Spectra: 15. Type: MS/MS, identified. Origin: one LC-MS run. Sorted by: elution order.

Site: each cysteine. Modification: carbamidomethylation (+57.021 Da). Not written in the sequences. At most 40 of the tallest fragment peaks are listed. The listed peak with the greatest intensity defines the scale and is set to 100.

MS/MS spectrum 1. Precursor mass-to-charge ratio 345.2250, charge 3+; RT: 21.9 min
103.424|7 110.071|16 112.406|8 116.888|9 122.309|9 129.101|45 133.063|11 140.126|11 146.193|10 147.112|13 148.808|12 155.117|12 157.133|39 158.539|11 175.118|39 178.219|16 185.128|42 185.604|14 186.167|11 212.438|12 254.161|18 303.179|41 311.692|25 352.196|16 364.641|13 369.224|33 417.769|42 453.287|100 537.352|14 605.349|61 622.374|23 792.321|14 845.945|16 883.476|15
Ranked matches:
1. KALVPRPPR | 0.99
Mods: none
Molecular formula: C47H84N16O10
Protein: Polyribonucleotide nucleotidyltransferase (pnp, A5FJZ1)
Order not shown by the fragments: L3-V4, P5-R6
Labelled peaks:
103.424|7 [?] 110.071|16 [?] 112.406|8 [?] 116.888|9 [?] 122.309|9 [?] 129.101|45 [?] 133.063|11 [?] 140.126|11 [?] 146.193|10 [?] 147.112|13 [?] 148.808|12 [?] 155.117|12 [?] 157.133|39 [AL-CO internal] 158.539|11 [?] 175.118|39 [y1] 178.219|16 [?] 185.128|42 [AL internal] 185.604|14 [?] 186.167|11 [?] 212.438|12 [?] 254.161|18 [y2-H2O] 303.179|41 [y5-NH3^2+] 311.692|25 [y5^2+] 352.196|16 [y3-NH3] 364.641|13 [?] 369.224|33 [y3] 417.769|42 [y7^2+] 453.287|100 [y8^2+] 537.352|14 [?] 605.349|61 [y5-NH3] 622.374|23 [y5] 792.321|14 [?] 845.945|16 [?] 883.476|15 [?]

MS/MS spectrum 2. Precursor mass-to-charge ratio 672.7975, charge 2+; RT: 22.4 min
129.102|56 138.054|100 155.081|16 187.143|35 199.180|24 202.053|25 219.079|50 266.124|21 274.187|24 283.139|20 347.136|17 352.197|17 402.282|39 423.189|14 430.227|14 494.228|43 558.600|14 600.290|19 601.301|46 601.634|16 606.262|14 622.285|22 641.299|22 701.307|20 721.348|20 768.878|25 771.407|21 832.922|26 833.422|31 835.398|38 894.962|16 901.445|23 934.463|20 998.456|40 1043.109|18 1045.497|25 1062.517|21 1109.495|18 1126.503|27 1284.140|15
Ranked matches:
1. AM(ox)QYNVQAM(ox)EK | 0.99
Mods: oxidation on M2 and oxidation on M9
Molecular formula: C55H89N15O20S2
Protein: Outer membrane protein-like protein (Fjoh_3070, A5FFD1)
Order not shown by the fragments: A1-M2, M9-K11
Labelled peaks:
129.102|56 [y1-H2O] 138.054|100 [?] 155.081|16 [b2-CH4SO] 187.143|35 [?] 199.180|24 [?] 202.053|25 [?] 219.079|50 [b2] 266.124|21 [?] 274.187|24 [?] 283.139|20 [b3-CH4SO] 347.136|17 [b3] 352.197|17 [?] 402.282|39 [?] 423.189|14 [y3] 430.227|14 [y4-CH4SO] 494.228|43 [y4] 558.600|14 [?] 600.290|19 [?] 601.301|46 [?] 601.634|16 [?] 606.262|14 [?] 622.285|22 [y5] 641.299|22 [?] 701.307|20 [?] 721.348|20 [y6] 768.878|25 [?] 771.407|21 [?] 832.922|26 [?] 833.422|31 [?] 835.398|38 [y7] 894.962|16 [?] 901.445|23 [?] 934.463|20 [y8-CH4SO] 998.456|40 [y8] 1043.109|18 [?] 1045.497|25 [?] 1062.517|21 [y9-CH4SO] 1109.495|18 [y9-NH3] 1126.503|27 [y9] 1284.140|15 [?]

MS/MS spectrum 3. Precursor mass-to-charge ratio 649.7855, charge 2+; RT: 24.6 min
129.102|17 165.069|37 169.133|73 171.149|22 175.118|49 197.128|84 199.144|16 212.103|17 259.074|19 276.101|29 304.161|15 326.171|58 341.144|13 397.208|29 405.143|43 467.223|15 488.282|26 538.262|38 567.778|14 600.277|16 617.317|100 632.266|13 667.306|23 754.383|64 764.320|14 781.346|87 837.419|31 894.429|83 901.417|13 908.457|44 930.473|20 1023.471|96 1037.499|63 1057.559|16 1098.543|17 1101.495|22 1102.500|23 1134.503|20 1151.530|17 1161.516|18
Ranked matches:
1. M(ox)QEINEAYER | 0.99
Mods: oxidation on M1
Molecular formula: C53H83N15O21S
Protein: Alcohol dehydrogenase GroES domain protein (Fjoh_3293, A5FER6)
Order not shown by the fragments: none
Labelled peaks:
129.102|17 [?] 165.069|37 [?] 169.133|73 [?] 171.149|22 [?] 175.118|49 [y1] 197.128|84 [?] 199.144|16 [?] 212.103|17 [b2-CH4SO] 259.074|19 [b2-NH3] 276.101|29 [b2] 304.161|15 [y2] 326.171|58 [?] 341.144|13 [b3-CH4SO] 397.208|29 [?] 405.143|43 [b3] 467.223|15 [y3] 488.282|26 [?] 538.262|38 [y4] 567.778|14 [?] 600.277|16 [?] 617.317|100 [?] 632.266|13 [b5] 667.306|23 [y5] 754.383|64 [?] 764.320|14 [y6-NH3] 781.346|87 [y6] 837.419|31 [?] 894.429|83 [y7] 901.417|13 [?] 908.457|44 [?] 930.473|20 [?] 1023.471|96 [y8] 1037.499|63 [?] 1057.559|16 [?] 1098.543|17 [?] 1101.495|22 [?] 1102.500|23 [?] 1134.503|20 [y9-NH3] 1151.530|17 [y9] 1161.516|18 [?]

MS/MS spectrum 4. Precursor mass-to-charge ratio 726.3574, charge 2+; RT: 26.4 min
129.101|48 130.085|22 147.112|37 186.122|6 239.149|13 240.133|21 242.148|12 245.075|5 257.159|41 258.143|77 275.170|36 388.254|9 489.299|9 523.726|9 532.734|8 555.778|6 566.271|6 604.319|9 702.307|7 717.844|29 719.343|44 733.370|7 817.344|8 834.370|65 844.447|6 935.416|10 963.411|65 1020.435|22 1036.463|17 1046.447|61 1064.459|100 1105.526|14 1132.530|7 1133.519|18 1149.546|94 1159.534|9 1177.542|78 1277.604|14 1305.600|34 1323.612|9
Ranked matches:
1. RGYNLDDETIQK | 0.99
Mods: none
Molecular formula: C61H98N18O23
Protein: 6-phosphogluconate dehydrogenase, decarboxylating (Fjoh_4799, A5FAH3)
Order not shown by the fragments: R1-L5
Labelled peaks:
129.101|48 [y1-H2O] 130.085|22 [y1-NH3] 147.112|37 [y1] 186.122|6 [?] 239.149|13 [?] 240.133|21 [?] 242.148|12 [IQ internal] 245.075|5 [DE internal] 257.159|41 [y2-H2O] 258.143|77 [y2-NH3] 275.170|36 [y2] 388.254|9 [y3] 489.299|9 [y4] 523.726|9 [b9-H2O^2+] 532.734|8 [b9^2+] 555.778|6 [?] 566.271|6 [?] 604.319|9 [b5] 702.307|7 [?] 717.844|29 [prec-NH3^2+] 719.343|44 [b6] 733.370|7 [y6] 817.344|8 [b7-NH3] 834.370|65 [b7] 844.447|6 [?] 935.416|10 [a8] 963.411|65 [b8] 1020.435|22 [?] 1036.463|17 [a9] 1046.447|61 [b9-H2O] 1064.459|100 [b9] 1105.526|14 [?] 1132.530|7 [?] 1133.519|18 [?] 1149.546|94 [a10] 1159.534|9 [b10-H2O] 1177.542|78 [b10] 1277.604|14 [y11-H2O] 1305.600|34 [b11] 1323.612|9 [?]

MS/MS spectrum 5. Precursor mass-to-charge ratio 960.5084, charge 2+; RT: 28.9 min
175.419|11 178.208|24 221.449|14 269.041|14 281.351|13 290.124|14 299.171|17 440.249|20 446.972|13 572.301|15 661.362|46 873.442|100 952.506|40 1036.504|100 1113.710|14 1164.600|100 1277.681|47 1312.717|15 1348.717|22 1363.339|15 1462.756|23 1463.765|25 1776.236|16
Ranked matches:
1. ESKLNAIKYPDANSTLR | 0.90
Mods: none
Molecular formula: C83H138N24O28
Protein: Dipeptidyl-peptidase (Fjoh_0416, A5FMW8)
Order not shown by the fragments: E1-L4, P10-D11, A12-R17
Labelled peaks:
175.419|11 [?] 178.208|24 [?] 221.449|14 [?] 269.041|14 [?] 281.351|13 [?] 290.124|14 [?] 299.171|17 [LNA internal] 440.249|20 [b4-H2O] 446.972|13 [?] 572.301|15 [b5] 661.362|46 [y6] 873.442|100 [y8] 952.506|40 [?] 1036.504|100 [y9] 1113.710|14 [?] 1164.600|100 [y10] 1277.681|47 [y11] 1312.717|15 [?] 1348.717|22 [y12] 1363.339|15 [?] 1462.756|23 [y13] 1463.765|25 [y13 isotope] 1776.236|16 [?]

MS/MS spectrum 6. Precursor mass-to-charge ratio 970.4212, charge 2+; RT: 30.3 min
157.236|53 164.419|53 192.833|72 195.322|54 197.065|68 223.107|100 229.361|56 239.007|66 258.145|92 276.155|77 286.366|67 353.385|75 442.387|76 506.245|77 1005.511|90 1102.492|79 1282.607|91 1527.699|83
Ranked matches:
1. YSYDENYEEKITEEK | 0.90
Mods: none
Molecular formula: C85H122N18O34
Protein: DUF4836 family protein (Fjoh_0954, A5FLD8)
Order not shown by the fragments: Y1-E5, N6-Y7, E8-I11, T12-E13, E14-K15
Labelled peaks:
157.236|53 [?] 164.419|53 [?] 192.833|72 [?] 195.322|54 [?] 197.065|68 [?] 223.107|100 [a2] 229.361|56 [?] 239.007|66 [?] 258.145|92 [y2-H2O] 276.155|77 [y2] 286.366|67 [?] 353.385|75 [?] 442.387|76 [?] 506.245|77 [y4] 1005.511|90 [y8] 1102.492|79 [?] 1282.607|91 [y10] 1527.699|83 [?]

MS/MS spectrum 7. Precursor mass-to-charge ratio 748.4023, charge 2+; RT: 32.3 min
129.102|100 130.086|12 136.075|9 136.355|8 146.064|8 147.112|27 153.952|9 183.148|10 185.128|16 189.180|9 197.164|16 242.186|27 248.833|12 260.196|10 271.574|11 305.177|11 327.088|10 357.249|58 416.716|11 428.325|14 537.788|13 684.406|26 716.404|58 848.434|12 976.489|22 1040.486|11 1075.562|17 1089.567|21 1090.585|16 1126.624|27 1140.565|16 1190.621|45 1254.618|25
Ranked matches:
1. KLTLQNM(ox)M(ox)FPLK | 0.90
Mods: oxidation on M7 and oxidation on M8
Molecular formula: C67H114N16O18S2
Protein: UDP-N-acetylglucosamine--N-acetylmuramyl-(pentapeptide) pyrophosphoryl-undecaprenol N-acetylglucosamine transferase (murG, A5FIY3)
Order not shown by the fragments: K1-L2, T3-L4, Q5-F9
Labelled peaks:
129.102|100 [y1-H2O] 130.086|12 [y1-NH3] 136.075|9 [?] 136.355|8 [?] 146.064|8 [?] 147.112|27 [y1] 153.952|9 [?] 183.148|10 [?] 185.128|16 [?] 189.180|9 [?] 197.164|16 [?] 242.186|27 [b2] 248.833|12 [?] 260.196|10 [y2] 271.574|11 [?] 305.177|11 [?] 327.088|10 [?] 357.249|58 [y3] 416.716|11 [?] 428.325|14 [?] 537.788|13 [?] 684.406|26 [?] 716.404|58 [prec-CH4SO^2+] 848.434|12 [y7-CH4SO] 976.489|22 [y8-CH4SO] 1040.486|11 [y8] 1075.562|17 [b9-CH4SO] 1089.567|21 [y9-CH4SO] 1090.585|16 [?] 1126.624|27 [?] 1140.565|16 [?] 1190.621|45 [y10-CH4SO] 1254.618|25 [y10]

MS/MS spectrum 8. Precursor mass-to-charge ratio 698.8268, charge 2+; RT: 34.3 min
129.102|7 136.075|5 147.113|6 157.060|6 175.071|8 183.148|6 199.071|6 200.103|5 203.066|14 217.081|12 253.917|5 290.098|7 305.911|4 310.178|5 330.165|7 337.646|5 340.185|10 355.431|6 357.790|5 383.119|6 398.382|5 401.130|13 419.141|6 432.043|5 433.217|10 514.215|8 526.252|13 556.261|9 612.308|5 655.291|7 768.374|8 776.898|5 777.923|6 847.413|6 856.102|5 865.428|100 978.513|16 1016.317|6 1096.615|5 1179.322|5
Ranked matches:
1. SDSELPIESEYK | 0.99
Mods: none
Molecular formula: C60H93N13O25
Protein: Hypothetical lipoprotein (Fjoh_1195, A5FKN7)
Order not shown by the fragments: S1-D2, S9-E10
Labelled peaks:
129.102|7 [y1-H2O] 136.075|5 [Y immonium] 147.113|6 [y1] 157.060|6 [?] 175.071|8 [a2] 183.148|6 [?] 199.071|6 [SE-H2O internal] 200.103|5 [?] 203.066|14 [b2] 217.081|12 [SE internal] 253.917|5 [?] 290.098|7 [b3] 305.911|4 [?] 310.178|5 [y2] 330.165|7 [SEL internal] 337.646|5 [?] 340.185|10 [ELP internal] 355.431|6 [?] 357.790|5 [?] 383.119|6 [?] 398.382|5 [?] 401.130|13 [b4-H2O] 419.141|6 [b4] 432.043|5 [?] 433.217|10 [y7^2+] 514.215|8 [b5-H2O] 526.252|13 [y4] 556.261|9 [PIESE internal] 612.308|5 [?] 655.291|7 [y5] 768.374|8 [y6] 776.898|5 [?] 777.923|6 [?] 847.413|6 [y7-H2O] 856.102|5 [?] 865.428|100 [y7] 978.513|16 [y8] 1016.317|6 [?] 1096.615|5 [?] 1179.322|5 [?]

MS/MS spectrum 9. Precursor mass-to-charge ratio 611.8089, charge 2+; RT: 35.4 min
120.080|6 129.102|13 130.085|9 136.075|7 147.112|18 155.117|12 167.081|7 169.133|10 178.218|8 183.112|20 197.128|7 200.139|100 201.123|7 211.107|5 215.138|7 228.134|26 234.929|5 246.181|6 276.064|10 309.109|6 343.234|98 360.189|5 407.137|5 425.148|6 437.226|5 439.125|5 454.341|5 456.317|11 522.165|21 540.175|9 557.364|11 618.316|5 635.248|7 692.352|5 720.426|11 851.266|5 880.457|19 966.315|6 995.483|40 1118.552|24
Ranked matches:
1. NLDCYTIPVK | 0.99
Mods: only the fixed ones
Molecular formula: C54H87N13O17S
Protein: RagB/SusD domain protein (Fjoh_4254, A5FC07)
Order not shown by the fragments: N1-L2
Labelled peaks:
120.080|6 [?] 129.102|13 [y1-H2O] 130.085|9 [y1-NH3] 136.075|7 [Y immonium] 147.112|18 [y1] 155.117|12 [?] 167.081|7 [?] 169.133|10 [PV-CO internal] 178.218|8 [?] 183.112|20 [?] 197.128|7 [PV internal] 200.139|100 [a2] 201.123|7 [?] 211.107|5 [b2-NH3] 215.138|7 [TI internal] 228.134|26 [b2] 234.929|5 [?] 246.181|6 [y2] 276.064|10 [DC internal] 309.109|6 [?] 343.234|98 [y3] 360.189|5 [?] 407.137|5 [CYT-H2O internal] 425.148|6 [CYT internal] 437.226|5 [?] 439.125|5 [DCY internal] 454.341|5 [?] 456.317|11 [y4] 522.165|21 [?] 540.175|9 [DCYT internal] 557.364|11 [y5] 618.316|5 [?] 635.248|7 [?] 692.352|5 [?] 720.426|11 [y6] 851.266|5 [?] 880.457|19 [y7] 966.315|6 [?] 995.483|40 [y8] 1118.552|24 [?]

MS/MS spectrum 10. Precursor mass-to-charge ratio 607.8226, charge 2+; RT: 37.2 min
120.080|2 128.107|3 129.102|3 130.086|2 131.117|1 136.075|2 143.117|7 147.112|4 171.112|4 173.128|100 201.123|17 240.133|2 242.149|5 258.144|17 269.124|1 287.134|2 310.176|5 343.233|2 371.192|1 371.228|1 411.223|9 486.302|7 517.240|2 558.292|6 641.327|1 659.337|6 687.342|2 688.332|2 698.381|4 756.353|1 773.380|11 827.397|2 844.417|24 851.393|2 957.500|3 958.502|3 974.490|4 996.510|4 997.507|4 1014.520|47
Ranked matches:
1. SIGLANTFTYK | 0.99
Mods: none
Molecular formula: C56H87N13O17
Protein: SusC-like TonB-dependent receptor (Fjoh_2894, A5FFV0)
Order not shown by the fragments: S1-I2
Labelled peaks:
120.080|2 [F immonium] 128.107|3 [?] 129.102|3 [y1-H2O] 130.086|2 [y1-NH3] 131.117|1 [?] 136.075|2 [Y immonium] 143.117|7 [IG-CO internal] 147.112|4 [y1] 171.112|4 [IG internal] 173.128|100 [a2] 201.123|17 [b2] 240.133|2 [b3-H2O] 242.149|5 [GLA internal] 258.144|17 [b3] 269.124|1 [ANT-H2O internal] 287.134|2 [ANT internal] 310.176|5 [y2] 343.233|2 [a4] 371.192|1 [?] 371.228|1 [b4] 411.223|9 [y3] 486.302|7 [?] 517.240|2 [?] 558.292|6 [y4] 641.327|1 [y5-H2O] 659.337|6 [y5] 687.342|2 [?] 688.332|2 [?] 698.381|4 [?] 756.353|1 [y6-NH3] 773.380|11 [y6] 827.397|2 [y7-NH3] 844.417|24 [y7] 851.393|2 [?] 957.500|3 [y8] 958.502|3 [y8 isotope] 974.490|4 [?] 996.510|4 [y9-H2O] 997.507|4 [y9-H2O isotope] 1014.520|47 [y9]

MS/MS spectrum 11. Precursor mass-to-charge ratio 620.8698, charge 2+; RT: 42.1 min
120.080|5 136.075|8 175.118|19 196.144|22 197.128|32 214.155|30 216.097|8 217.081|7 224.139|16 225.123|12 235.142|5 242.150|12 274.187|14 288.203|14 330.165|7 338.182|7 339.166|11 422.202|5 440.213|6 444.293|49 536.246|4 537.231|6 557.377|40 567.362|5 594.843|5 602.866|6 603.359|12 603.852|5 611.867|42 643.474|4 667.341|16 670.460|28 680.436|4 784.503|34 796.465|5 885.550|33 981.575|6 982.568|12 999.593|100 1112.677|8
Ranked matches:
1. QLNTNLLGVIR | 0.99
Mods: none
Molecular formula: C54H97N17O16
Protein: Short-chain dehydrogenase/reductase SDR (Fjoh_1309, A5FKC8)
Order not shown by the fragments: G8-V9
Labelled peaks:
120.080|5 [?] 136.075|8 [?] 175.118|19 [y1] 196.144|22 [?] 197.128|32 [?] 214.155|30 [a2] 216.097|8 [NT internal] 217.081|7 [?] 224.139|16 [b2-H2O] 225.123|12 [b2-NH3] 235.142|5 [?] 242.150|12 [b2] 274.187|14 [?] 288.203|14 [y2] 330.165|7 [?] 338.182|7 [b3-H2O] 339.166|11 [b3-NH3] 422.202|5 [?] 440.213|6 [b4-NH3] 444.293|49 [y4] 536.246|4 [?] 537.231|6 [?] 557.377|40 [y5] 567.362|5 [?] 594.843|5 [?] 602.866|6 [?] 603.359|12 [?] 603.852|5 [?] 611.867|42 [prec-H2O^2+] 643.474|4 [?] 667.341|16 [b6-NH3] 670.460|28 [y6] 680.436|4 [?] 784.503|34 [y7] 796.465|5 [?] 885.550|33 [y8] 981.575|6 [y9-H2O] 982.568|12 [y9-NH3] 999.593|100 [y9] 1112.677|8 [y10]

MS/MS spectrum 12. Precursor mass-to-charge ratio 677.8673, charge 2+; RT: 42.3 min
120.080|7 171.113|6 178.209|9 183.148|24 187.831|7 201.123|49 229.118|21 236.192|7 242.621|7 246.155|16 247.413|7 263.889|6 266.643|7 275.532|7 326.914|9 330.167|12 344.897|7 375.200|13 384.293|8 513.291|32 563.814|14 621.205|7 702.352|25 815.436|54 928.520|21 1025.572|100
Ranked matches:
1. DITPLLNNVEAR | 0.99
Mods: none
Molecular formula: C58H99N17O20
Protein: Adenine phosphoribosyltransferase (apt, A5FFL9)
Order not shown by the fragments: D1-I2, N7-V9, A11-R12
Labelled peaks:
120.080|7 [?] 171.113|6 [?] 178.209|9 [?] 183.148|24 [?] 187.831|7 [?] 201.123|49 [a2] 229.118|21 [b2] 236.192|7 [?] 242.621|7 [?] 246.155|16 [y2] 247.413|7 [?] 263.889|6 [?] 266.643|7 [?] 275.532|7 [?] 326.914|9 [?] 330.167|12 [b3] 344.897|7 [?] 375.200|13 [y3] 384.293|8 [?] 513.291|32 [y9^2+] 563.814|14 [y10^2+] 621.205|7 [?] 702.352|25 [y6] 815.436|54 [y7] 928.520|21 [y8] 1025.572|100 [y9]

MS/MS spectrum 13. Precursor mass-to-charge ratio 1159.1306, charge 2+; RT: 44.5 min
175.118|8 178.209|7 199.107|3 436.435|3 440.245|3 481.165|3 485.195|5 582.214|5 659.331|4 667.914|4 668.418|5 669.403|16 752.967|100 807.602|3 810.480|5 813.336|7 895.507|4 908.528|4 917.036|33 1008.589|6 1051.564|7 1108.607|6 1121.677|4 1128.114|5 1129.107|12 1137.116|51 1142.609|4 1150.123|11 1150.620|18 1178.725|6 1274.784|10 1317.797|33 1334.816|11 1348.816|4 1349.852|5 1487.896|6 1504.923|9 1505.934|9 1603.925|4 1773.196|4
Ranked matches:
1. TPNGDNVDGIPVILSRPINLGR | 0.90
Mods: none
Molecular formula: C100H169N31O32
Protein: TonB-dependent receptor (Fjoh_4785, A5FAJ0)
Order not shown by the fragments: N3-D5, N6-V7, G9-I10, P11-R16, P17-G21
Labelled peaks:
175.118|8 [y1] 178.209|7 [?] 199.107|3 [b2] 436.435|3 [?] 440.245|3 [?] 481.165|3 [?] 485.195|5 [b5] 582.214|5 [b6-NH3] 659.331|4 [?] 667.914|4 [y12^2+] 668.418|5 [y12^2+ isotope] 669.403|16 [y6] 752.967|100 [y14^2+] 807.602|3 [?] 810.480|5 [y15^2+] 813.336|7 [b8] 895.507|4 [y8-NH3] 908.528|4 [y17-NH3^2+] 917.036|33 [y17^2+] 1008.589|6 [y9-NH3] 1051.564|7 [y20-NH3^2+] 1108.607|6 [y21^2+] 1121.677|4 [y10-NH3] 1128.114|5 [?] 1129.107|12 [?] 1137.116|51 [?] 1142.609|4 [?] 1150.123|11 [prec-H2O^2+] 1150.620|18 [prec-NH3^2+] 1178.725|6 [?] 1274.784|10 [?] 1317.797|33 [y12-NH3] 1334.816|11 [y12] 1348.816|4 [?] 1349.852|5 [?] 1487.896|6 [y14-NH3] 1504.923|9 [y14] 1505.934|9 [y14 isotope] 1603.925|4 [?] 1773.196|4 [?]

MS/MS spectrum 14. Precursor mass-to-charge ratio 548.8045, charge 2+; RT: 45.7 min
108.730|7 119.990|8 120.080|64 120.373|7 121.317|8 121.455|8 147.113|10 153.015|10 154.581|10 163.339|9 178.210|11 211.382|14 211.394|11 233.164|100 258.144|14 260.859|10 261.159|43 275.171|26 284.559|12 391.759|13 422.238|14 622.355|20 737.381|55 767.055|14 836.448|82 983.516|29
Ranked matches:
1. LFVDSLFQK | 0.99
Mods: none
Molecular formula: C53H81N11O14
Protein: Predicted helix-turn-helix-domain containing protein, AraC type (Fjoh_3374, A5FEH3)
Order not shown by the fragments: S5-L6
Labelled peaks:
108.730|7 [?] 119.990|8 [?] 120.080|64 [F immonium] 120.373|7 [?] 121.317|8 [?] 121.455|8 [?] 147.113|10 [y1] 153.015|10 [?] 154.581|10 [?] 163.339|9 [?] 178.210|11 [?] 211.382|14 [?] 211.394|11 [?] 233.164|100 [a2] 258.144|14 [y2-NH3] 260.859|10 [?] 261.159|43 [b2] 275.171|26 [y2] 284.559|12 [?] 391.759|13 [?] 422.238|14 [y3] 622.355|20 [y5] 737.381|55 [y6] 767.055|14 [?] 836.448|82 [y7] 983.516|29 [y8]

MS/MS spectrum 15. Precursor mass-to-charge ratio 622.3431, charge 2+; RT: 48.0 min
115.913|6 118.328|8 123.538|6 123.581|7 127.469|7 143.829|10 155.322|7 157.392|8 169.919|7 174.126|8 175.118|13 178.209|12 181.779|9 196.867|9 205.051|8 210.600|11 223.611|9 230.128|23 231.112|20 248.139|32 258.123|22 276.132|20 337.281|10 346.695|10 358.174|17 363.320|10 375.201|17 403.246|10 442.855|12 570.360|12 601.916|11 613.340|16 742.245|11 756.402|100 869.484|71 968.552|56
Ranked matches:
1. QFVLGTLFYR | 0.90
Mods: none
Molecular formula: C61H90N14O14
Protein: site-specific DNA-methyltransferase (adenine-specific) (Fjoh_4393, A5FBM8)
Order not shown by the fragments: Q1-F2, G5-Y9
Labelled peaks:
115.913|6 [?] 118.328|8 [?] 123.538|6 [?] 123.581|7 [?] 127.469|7 [?] 143.829|10 [?] 155.322|7 [?] 157.392|8 [?] 169.919|7 [?] 174.126|8 [?] 175.118|13 [y1] 178.209|12 [?] 181.779|9 [?] 196.867|9 [?] 205.051|8 [?] 210.600|11 [?] 223.611|9 [?] 230.128|23 [?] 231.112|20 [?] 248.139|32 [a2] 258.123|22 [b2-H2O] 276.132|20 [b2] 337.281|10 [?] 346.695|10 [?] 358.174|17 [b3-NH3] 363.320|10 [?] 375.201|17 [b3] 403.246|10 [?] 442.855|12 [?] 570.360|12 [?] 601.916|11 [?] 613.340|16 [prec-H2O^2+] 742.245|11 [?] 756.402|100 [y6] 869.484|71 [y7] 968.552|56 [y8]

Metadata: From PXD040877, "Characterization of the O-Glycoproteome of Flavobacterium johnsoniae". Material from Flavobacterium johnsoniae UW101 was analysed. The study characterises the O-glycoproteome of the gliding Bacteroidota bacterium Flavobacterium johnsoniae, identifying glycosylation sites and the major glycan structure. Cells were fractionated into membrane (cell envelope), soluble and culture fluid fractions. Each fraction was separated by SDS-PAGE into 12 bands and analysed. The sample: strain: UW101; extract: SDS-PAGE gel bands, trypsin digest. Protease for the digest: trypsin. Spectra from Orbitrap Fusion Lumos.